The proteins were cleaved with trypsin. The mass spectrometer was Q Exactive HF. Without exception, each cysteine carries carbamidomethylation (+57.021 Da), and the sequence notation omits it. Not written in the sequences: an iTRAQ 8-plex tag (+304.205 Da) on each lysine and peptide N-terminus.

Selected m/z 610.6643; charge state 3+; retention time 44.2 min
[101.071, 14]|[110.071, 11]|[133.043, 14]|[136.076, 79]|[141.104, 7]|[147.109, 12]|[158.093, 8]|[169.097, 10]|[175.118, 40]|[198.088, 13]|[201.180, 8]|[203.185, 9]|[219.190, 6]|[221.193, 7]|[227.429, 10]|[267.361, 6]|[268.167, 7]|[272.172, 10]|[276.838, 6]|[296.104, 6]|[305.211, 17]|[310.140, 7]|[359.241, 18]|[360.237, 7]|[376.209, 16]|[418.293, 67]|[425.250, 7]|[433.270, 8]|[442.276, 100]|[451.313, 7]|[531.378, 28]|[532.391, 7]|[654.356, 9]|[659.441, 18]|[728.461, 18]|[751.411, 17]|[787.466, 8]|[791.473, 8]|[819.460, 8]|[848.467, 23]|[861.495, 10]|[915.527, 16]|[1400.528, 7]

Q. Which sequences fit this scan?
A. LLQCYPPPDPAVR [confident, 99%]

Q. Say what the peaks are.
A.
101.07,immonium Q
133.04,immonium C(cam)
136.08,immonium Y
158.09,y1-NH3
169.10,int(PA)
175.12,y1
268.17,int(PAV)
305.21,tag ion
310.14,int(PPD)
376.21,y7++
418.29,b1
425.25,y4-NH3
442.28,y4
531.38,b2
654.36,y6
659.44,b3
751.41,y7
791.47,a4
819.46,b4
848.47,y8

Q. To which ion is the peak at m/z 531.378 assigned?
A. m/z 531.378 is due to b2, that is, the first 2 residues (LL), charge 1+.

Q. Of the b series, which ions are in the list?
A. b1, b2, b3 and b4.

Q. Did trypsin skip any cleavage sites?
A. The peptide contains none.

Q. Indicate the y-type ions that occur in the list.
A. y1, y4, y6, y7 and y8.